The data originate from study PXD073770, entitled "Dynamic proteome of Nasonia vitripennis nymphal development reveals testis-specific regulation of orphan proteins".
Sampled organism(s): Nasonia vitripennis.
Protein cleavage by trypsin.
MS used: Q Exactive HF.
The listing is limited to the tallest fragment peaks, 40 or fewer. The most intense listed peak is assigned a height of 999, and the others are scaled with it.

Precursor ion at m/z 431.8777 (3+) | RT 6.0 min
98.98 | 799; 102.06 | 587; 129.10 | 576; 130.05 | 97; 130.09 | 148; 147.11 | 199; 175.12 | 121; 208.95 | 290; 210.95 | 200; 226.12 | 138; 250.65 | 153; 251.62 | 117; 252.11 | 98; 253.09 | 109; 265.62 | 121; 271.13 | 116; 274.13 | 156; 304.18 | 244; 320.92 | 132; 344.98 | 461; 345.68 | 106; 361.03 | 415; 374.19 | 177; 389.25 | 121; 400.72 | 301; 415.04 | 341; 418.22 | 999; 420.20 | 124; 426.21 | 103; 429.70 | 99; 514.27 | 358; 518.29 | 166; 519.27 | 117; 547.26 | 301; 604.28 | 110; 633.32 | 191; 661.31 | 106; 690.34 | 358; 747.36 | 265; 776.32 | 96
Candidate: RFNEGGDENKK, probability 99%
Modified residues: none; Molecular formula: C53H84N18O20; Calculated monoisotopic mass: 1292.6109 Da; Matched intensity: 54%; Protein: ATP synthase subunit alpha (100118763, A0A7M6UW39); Protein's organism: Nasonia vitripennis; Neutral mass: 1292.611 Da; Residues whose order the peaks leave open: R1-F2, N9-K10
Matched peaks: 102.06 -> immonium E | 129.10 -> y1-H2O | 130.09 -> y1-NH3 | 147.11 -> y1 | 250.65 -> y4-H2O²⁺ | 265.62 -> b4-NH3²⁺ | 274.13 -> b4²⁺ | 304.18 -> b2 | 345.68 -> y6²⁺ | 374.19 -> y7²⁺ | 389.25 -> y3 | 418.22 -> b3 | 429.70 -> y8-H2O²⁺ | 518.29 -> y4 | 547.26 -> b4 | 604.28 -> b5 | 633.32 -> y5 | 661.31 -> b6 | 690.34 -> y6 | 747.36 -> y7 | 776.32 -> b7